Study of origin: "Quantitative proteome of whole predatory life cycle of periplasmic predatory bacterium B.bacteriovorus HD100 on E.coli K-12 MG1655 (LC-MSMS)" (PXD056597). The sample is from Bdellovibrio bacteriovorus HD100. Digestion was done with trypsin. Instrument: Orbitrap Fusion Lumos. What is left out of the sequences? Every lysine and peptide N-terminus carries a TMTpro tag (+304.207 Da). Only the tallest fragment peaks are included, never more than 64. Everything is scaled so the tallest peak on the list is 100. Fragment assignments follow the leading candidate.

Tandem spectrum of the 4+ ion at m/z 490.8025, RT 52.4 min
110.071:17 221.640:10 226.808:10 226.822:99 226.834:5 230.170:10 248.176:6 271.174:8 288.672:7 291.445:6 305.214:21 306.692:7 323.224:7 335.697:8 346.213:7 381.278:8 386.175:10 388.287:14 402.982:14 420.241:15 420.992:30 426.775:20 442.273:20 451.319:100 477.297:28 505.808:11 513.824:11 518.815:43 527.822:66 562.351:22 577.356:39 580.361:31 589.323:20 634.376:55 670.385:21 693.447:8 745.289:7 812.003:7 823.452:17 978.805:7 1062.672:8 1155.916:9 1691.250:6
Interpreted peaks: 451.319 = y1 +K; 580.361 = y2 +E; 693.447 = y3 +L; 420.241 = b1 +D; 426.775 = b2++ +K; 477.297 = b3++ +T; 527.822 = b4++ +T; 577.356 = b5++ +V; 634.376 = b6++ +N; 562.351 = y2-H2O; 518.815 = b4-H2O++; 305.214 = intact tag
Proposed sequence: DKTTVNLEK
Assignment confidence: 99%
Competing matches: -
Chemical formula: C68[13C]21H153N15[15N]6O26
Calculated mass: 1959.1822 Da
Bonds covered: 8 of 8
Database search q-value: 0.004
Source protein: Uncharacterized protein (Bd2746, Q6MJM7)
Protein positions: 196-204
Taxon: Bdellovibrio bacteriovorus
Observed mass: 1959.181 Da
Residues whose order the peaks leave open: none